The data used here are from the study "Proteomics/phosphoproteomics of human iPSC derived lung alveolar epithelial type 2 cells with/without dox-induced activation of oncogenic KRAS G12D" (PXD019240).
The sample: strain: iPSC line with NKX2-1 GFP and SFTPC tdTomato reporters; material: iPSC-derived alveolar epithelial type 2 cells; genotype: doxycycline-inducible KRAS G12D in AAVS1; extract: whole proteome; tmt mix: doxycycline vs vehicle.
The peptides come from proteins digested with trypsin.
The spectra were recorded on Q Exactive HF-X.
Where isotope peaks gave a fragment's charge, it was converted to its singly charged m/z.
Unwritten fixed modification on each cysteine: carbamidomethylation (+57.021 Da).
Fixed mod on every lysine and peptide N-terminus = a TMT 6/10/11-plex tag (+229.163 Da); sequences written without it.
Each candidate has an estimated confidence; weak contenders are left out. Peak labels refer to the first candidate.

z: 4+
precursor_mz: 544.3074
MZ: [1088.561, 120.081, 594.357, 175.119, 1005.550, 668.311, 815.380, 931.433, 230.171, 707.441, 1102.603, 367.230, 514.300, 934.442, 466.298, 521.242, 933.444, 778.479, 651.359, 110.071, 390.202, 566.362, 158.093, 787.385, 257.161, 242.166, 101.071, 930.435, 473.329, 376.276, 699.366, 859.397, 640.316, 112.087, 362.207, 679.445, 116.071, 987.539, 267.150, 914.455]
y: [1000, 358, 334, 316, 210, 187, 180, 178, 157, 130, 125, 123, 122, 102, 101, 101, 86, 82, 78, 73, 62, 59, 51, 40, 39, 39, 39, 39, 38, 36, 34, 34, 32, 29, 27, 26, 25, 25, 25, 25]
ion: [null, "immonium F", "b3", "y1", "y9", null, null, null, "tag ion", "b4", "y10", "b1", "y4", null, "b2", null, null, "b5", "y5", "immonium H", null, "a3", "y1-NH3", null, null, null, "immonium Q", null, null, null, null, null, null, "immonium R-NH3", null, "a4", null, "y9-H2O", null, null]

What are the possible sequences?
#1 HVQLAFFPPGTVHPLER (confidence 0.99)